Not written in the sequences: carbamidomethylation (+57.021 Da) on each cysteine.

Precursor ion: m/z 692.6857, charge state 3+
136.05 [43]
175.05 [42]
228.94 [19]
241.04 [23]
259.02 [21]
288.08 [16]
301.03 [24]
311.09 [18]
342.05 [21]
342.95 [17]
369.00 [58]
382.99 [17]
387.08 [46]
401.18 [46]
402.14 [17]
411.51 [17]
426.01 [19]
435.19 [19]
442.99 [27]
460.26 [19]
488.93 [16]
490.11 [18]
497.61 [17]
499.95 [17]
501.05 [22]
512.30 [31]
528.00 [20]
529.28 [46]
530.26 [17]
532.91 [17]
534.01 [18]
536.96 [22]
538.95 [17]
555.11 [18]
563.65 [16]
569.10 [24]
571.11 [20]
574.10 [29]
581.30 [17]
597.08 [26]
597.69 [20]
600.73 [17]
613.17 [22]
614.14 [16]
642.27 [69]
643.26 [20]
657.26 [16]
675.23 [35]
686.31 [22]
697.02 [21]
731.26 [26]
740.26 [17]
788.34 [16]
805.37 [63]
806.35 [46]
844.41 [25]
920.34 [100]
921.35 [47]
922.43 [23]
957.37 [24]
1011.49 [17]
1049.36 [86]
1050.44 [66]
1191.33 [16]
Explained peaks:
mz,ion
175.05,y1 +R
288.08,y2 +I
401.18,y3 +L
529.28,y4 +Q
642.27,y5 +I
805.37,y6 +Y
920.34,y7 +D
1049.36,y8 +E
259.02,b2 +EE
387.08,b3 +Q
788.34,y6-NH3
241.04,b2-H2O
369.00,b3-H2O
136.05,Imm-Y
402.14,y3 isotope
530.26,y4 isotope
643.26,y5 isotope
921.35,y7 isotope
1050.44,y8 isotope
Best hit: EEQIWNNLEDYIQLIR 99%
Formula: C93H142N24O30
Calculated mass: 2075.0324 Da
Error: +1.4 ppm
Explained intensity: 47%
Backbone bonds with an ion: 10 of 15
Species: Trichodesmium erythraeum
Observed mass: 2075.035 Da

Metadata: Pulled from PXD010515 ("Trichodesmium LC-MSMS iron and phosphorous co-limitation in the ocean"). Species: Trichodesmium erythraeum IMS101. Digestion of the proteins employed trypsin. What were the spectra measured on? Orbitrap Fusion. Fragment m/z values are accurate only to about 0.5.